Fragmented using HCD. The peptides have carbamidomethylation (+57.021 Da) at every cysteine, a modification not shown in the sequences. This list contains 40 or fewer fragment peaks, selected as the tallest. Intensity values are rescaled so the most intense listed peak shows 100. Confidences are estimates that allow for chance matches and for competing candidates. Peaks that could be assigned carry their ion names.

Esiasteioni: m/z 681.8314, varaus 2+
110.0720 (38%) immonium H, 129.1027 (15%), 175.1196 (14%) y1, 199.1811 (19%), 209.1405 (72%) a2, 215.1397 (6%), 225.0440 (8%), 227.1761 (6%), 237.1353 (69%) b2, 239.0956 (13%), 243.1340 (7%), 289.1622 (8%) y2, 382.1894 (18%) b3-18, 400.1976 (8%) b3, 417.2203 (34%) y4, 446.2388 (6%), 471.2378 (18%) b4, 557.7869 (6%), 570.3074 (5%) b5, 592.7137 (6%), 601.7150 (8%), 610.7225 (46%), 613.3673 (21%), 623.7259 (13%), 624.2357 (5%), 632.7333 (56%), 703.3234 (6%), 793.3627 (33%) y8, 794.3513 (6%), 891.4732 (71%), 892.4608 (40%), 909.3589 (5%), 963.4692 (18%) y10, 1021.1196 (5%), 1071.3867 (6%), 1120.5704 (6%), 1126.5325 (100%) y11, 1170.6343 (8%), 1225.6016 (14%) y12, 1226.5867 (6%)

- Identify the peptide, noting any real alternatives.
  {"HVYAVGGFDGANR": "secure, 99%"}